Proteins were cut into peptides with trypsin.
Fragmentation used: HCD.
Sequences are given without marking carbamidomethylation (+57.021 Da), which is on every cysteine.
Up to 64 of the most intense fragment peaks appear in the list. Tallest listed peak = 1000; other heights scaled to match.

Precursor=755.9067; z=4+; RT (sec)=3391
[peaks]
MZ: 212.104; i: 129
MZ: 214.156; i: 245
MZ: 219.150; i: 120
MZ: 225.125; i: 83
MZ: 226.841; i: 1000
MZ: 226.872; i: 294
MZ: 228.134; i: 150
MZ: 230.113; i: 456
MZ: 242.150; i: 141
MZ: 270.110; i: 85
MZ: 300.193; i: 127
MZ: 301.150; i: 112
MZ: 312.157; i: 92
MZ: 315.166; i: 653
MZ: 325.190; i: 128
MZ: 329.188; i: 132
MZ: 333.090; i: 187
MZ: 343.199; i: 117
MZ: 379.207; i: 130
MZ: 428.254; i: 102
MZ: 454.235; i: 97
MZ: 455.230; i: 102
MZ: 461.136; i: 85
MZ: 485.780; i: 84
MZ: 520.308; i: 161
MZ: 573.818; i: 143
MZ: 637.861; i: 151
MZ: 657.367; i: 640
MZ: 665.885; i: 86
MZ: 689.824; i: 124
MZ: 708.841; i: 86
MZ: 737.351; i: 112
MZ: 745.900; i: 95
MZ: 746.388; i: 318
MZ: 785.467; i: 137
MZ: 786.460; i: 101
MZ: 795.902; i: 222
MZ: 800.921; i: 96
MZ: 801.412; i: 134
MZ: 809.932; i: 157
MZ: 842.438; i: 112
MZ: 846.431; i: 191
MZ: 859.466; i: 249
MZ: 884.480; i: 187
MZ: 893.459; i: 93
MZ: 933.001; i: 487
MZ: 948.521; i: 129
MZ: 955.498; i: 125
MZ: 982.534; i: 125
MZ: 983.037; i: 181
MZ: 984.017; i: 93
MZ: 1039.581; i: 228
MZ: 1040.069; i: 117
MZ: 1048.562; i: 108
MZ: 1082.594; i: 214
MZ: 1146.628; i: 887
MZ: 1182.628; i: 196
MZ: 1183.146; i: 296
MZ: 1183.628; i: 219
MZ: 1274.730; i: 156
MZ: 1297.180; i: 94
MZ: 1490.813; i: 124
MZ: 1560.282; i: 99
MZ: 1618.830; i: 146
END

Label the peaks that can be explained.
{"y10": 1146.628, "b3": 315.166, "b6": 657.367, "y16^2+": 933.001, "int(TQ)": 230.113, "y15^2+": 859.466, "int(QI-CO)": 214.156, "y19^2+": 1082.594, "b21^2+": 1182.628, "y17^2+ isotope": 983.037, "y14^2+": 809.932, "y11": 1274.730, "y11^2+": 637.861, "int(VQ)": 228.134, "y10^2+": 573.818, "int(QI)": 242.150, "y7": 785.467, "y14-NH3^2+": 801.412, "y6^2+": 329.188, "int(TQ-H2O)": 212.104, "y8": 948.521, "int(QIT-H2O)": 325.190, "int(SLV)": 300.193, "y17^2+": 982.534, "y13": 1490.813, "int(QIT)": 343.199, "int(TQA)": 301.150, "b4": 428.254, "y14-H2O^2+": 800.921, "y13^2+": 745.900, "y23^2+": 1297.180}

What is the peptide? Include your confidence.
SVQITQAESLVFVQTDKPTYKPGQTVR [99%]

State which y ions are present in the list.
y6, y7, y8, y10, y11, y13, y14, y15, y16, y17, y19 and y23.

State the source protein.
Pregnancy zone protein (LOC100061763, F6REX3), residues 116 to 142.

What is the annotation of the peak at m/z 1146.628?
m/z 1146.628 is assigned as y10, that is, the last 10 residues (PTYKPGQTVR), charge 1+.